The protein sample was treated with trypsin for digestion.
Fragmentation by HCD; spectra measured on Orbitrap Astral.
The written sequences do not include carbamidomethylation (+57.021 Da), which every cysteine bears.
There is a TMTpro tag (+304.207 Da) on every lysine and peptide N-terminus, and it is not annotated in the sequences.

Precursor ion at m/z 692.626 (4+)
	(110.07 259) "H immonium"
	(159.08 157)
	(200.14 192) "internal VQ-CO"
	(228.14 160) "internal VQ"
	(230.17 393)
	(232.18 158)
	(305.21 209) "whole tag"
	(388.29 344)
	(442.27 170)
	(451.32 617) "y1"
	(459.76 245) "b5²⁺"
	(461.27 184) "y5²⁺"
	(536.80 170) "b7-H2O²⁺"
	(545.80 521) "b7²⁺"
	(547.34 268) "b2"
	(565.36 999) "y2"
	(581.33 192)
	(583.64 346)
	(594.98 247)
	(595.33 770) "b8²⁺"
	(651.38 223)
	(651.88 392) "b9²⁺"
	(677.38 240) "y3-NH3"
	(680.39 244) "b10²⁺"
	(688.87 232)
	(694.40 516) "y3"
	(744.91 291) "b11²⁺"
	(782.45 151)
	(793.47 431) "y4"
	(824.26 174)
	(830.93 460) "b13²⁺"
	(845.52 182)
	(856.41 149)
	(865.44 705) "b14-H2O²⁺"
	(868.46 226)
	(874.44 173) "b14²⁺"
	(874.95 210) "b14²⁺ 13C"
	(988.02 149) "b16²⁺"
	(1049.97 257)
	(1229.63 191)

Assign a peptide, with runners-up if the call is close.
IEPHHTAVLGEGDSVQVENK
Confidence: very strong, 99%

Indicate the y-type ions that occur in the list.
y1, y2, y3, y4 and y5.

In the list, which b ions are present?
b2, b5, b7, b8, b9, b10, b11, b13, b14 and b16.

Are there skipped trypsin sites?
None present.